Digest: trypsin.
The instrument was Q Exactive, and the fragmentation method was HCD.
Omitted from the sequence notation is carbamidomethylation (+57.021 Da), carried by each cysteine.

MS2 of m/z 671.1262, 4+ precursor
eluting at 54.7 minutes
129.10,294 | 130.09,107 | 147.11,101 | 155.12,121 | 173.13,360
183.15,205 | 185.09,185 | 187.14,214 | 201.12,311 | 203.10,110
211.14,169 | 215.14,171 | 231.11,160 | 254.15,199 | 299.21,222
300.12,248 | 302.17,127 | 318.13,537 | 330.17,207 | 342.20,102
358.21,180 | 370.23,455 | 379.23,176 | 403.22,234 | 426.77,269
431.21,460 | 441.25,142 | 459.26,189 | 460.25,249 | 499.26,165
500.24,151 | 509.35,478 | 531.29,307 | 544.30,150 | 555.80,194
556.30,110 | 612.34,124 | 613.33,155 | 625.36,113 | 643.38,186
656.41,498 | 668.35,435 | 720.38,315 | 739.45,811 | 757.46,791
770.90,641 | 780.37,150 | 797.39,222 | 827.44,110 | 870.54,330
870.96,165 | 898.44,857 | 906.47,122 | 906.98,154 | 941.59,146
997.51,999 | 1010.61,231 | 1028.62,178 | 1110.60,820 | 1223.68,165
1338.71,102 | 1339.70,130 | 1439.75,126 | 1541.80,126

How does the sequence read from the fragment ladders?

At charge 4+, a precursor m/z of 671.1262 gives a neutral mass of 2680.476 Da.

y-ion series, C-terminus onward, starting at 19.018 (water plus a proton):
y1 147.11: +128.09 = K
y 460.25: +313.14 = a stretch of undetermined residues
y 531.29: +71.04 = A
y 668.35: +137.06 = H
y 797.39: +129.04 = E
y 898.44: +101.05 = T
y 997.51: +99.07 = V
y 1110.60: +113.09 = L/I
y 1223.68: +113.08 = L/I
y 1338.71: +115.03 = D
y 1439.75: +101.04 = T
Between the last y ion and the whole peptide (MH+): 1241.73 = a stretch of undetermined residues

Here is the b series, read from the N-terminus and starting from a proton (1.007):
b 299.21: +298.20 = a stretch of undetermined residues
b 509.35: +210.14 = a gap, perhaps L/I + P
b 656.41: +147.06 = F
b 757.46: +101.05 = T
b 870.54: +113.08 = L/I
b 941.59: +71.05 = A
b 1028.62: +87.03 = S

Across the two ladders, b 1028.62 to the complement of y 1439.75: 214.12 = a gap, perhaps L/I + T

So far the sequence reads {298.20}{210.14}FTLAS{214.12}TDLLVTEHA{313.14}K, with masses in place of the unread parts. Read L as L or I.

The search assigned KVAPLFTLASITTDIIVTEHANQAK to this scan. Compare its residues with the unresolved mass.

298.20: KVA, 298.200 by calculation
210.14: PL, 210.137 by calculation
214.12: IT, 214.132 by calculation
313.14: NQA, 313.139 by calculation
Peptide mass: 2680.480 Da (calculated).

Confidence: 99%
Peak annotations: 997.51 is y9+ | 898.44 is y8+ | 1110.60 is y10+ | 739.45 is b7-H2O+ | 757.46 is b7+ | 770.90 is y14++ | 318.13 is int TTD | 656.41 is b6+ | 509.35 is b5+ | 431.21 is int ITTD | 370.23 is b7-H2O++ | 668.35 is y6+ | 870.54 is b8+ | 720.38 is y13++ | 201.12 is y2-NH3+ | 531.29 is y5+ | 129.10 is y1-H2O+ | 426.77 is b8-H2O++ | 460.25 is y4+ | 300.12 is int TTD-H2O | 403.22 is int SITT | 1010.61 is b10-H2O+ | 299.21 is b3+ | 797.39 is y7+ | 187.14 is int TL-CO | 330.17 is int TDI | 555.80 is y10++ | 459.26 is int PLFT | 643.38 is int PLFTLA | 185.09 is int TT-H2O | 358.21 is int PLF | 1028.62 is b10+ | 379.23 is b7++ | 215.14 is int TL | 211.14 is b2-NH3+ | 870.96 is y16++ | 1223.68 is y11+ | 499.26 is y9++ | 906.98 is y17++ 13C | 780.37 is y7-NH3+ | 941.59 is b9+ | 302.17 is int SIT | 1439.75 is y13+ | 612.34 is y11++ | 906.47 is y17++ | 203.10 is int TT | 827.44 is y15++ | 130.09 is y1-NH3+ | 342.20 is int DII | 1338.71 is y12+ | 147.11 is y1+